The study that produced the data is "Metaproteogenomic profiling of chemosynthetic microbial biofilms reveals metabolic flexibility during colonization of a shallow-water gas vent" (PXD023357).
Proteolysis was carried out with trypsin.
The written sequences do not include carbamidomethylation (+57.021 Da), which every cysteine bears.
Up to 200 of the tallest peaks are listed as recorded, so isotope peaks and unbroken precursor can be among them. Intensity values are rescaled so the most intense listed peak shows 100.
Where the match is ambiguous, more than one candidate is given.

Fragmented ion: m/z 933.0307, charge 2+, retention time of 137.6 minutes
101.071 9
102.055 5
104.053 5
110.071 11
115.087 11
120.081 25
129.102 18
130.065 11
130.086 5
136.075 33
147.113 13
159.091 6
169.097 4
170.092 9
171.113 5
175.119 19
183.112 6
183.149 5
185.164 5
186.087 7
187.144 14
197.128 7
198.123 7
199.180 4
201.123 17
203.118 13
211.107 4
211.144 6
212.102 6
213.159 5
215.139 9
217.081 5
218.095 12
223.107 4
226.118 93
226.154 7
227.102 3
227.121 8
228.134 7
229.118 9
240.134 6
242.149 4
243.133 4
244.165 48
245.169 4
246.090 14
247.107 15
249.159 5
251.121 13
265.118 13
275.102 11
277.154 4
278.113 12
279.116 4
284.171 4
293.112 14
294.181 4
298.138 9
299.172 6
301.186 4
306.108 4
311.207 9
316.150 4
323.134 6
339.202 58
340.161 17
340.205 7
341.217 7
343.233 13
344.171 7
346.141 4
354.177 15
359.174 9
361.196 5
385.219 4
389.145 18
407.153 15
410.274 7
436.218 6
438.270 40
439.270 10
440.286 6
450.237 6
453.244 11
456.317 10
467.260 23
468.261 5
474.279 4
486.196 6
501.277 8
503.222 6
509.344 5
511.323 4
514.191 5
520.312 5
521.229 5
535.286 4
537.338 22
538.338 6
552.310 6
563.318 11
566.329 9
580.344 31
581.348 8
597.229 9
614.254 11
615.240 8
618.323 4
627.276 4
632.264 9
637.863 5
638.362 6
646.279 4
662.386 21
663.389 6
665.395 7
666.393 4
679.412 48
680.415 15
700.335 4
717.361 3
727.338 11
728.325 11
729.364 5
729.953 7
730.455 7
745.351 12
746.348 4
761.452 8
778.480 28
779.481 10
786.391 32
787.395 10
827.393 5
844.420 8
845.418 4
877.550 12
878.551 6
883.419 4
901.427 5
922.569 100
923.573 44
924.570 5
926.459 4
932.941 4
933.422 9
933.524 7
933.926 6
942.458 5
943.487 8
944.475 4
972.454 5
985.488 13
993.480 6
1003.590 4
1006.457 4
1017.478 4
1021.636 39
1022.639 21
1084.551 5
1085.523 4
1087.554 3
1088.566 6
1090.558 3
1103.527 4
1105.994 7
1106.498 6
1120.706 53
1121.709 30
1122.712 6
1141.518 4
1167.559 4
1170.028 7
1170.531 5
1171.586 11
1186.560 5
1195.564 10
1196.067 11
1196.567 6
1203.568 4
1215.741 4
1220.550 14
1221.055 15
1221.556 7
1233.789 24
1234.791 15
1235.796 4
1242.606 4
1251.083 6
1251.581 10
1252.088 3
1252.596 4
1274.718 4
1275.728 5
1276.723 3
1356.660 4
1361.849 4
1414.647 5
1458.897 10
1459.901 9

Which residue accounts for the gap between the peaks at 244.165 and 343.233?
A residue mass of 99.068, that of valine (V), matches the observed gap of 99.068.

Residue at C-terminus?
Lysine (K).

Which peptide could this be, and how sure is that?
{"EYNPQIVVPAANIIVPK": 0.99}

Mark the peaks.
mz,ion
101.071,immonium Q
102.055,a1
129.102,y1-18
130.086,y1-17
136.075,immonium Y
147.113,y1
226.154,y2-18
240.134,int. PAA
244.165,y2
245.169,y2 M+1
265.118,a2
275.102,b2-18
293.112,b2
299.172,int. ANI
339.202,int. PQI
340.161,int. NPQ
340.205,int. PQI M+1
341.217,int. QIV
343.233,y3
354.177,int. PAAN
389.145,b3-18
407.153,b3
438.270,int. PQIV
439.270,int. PQIV M+1
440.286,int. QIVV
453.244,int. NPQI
456.317,y4
467.260,int. PAANI
468.261,int. PAANI M+1
486.196,b4-18
503.222,int. YNPQ
511.323,y10^2+
537.338,int. PQIVV
538.338,int. PQIVV M+1
580.344,int. PAANII
581.348,int. PAANII M+1
614.254,b5-18
615.240,b5-17
632.264,b5
727.338,b6-18
728.325,b6-17
729.953,y14^2+
730.455,y14^2+ M+1
745.351,b6
746.348,b6 M+1
827.393,b7-17
844.420,b7
845.418,b7 M+1
922.569,y9
923.573,y9 M+1
924.570,y9 M+2
926.459,b8-17
943.487,b8
1021.636,y10
1022.639,y10 M+1
1120.706,y11
1121.709,y11 M+1
1122.712,y11 M+2
1233.789,y12
1234.791,y12 M+1
1235.796,y12 M+2
1361.849,y13
1458.897,y14
1459.901,y14 M+1

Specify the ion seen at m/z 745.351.
What appears at m/z 745.351 is b6, namely the first 6 residues (EYNPQI), charge 1+.

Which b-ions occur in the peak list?
b2, b3, b5, b6, b7 and b8.

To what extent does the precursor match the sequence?
Theory gives m/z 933.0302; the error is then +0.5 ppm.

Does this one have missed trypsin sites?
Missed cleavages: none.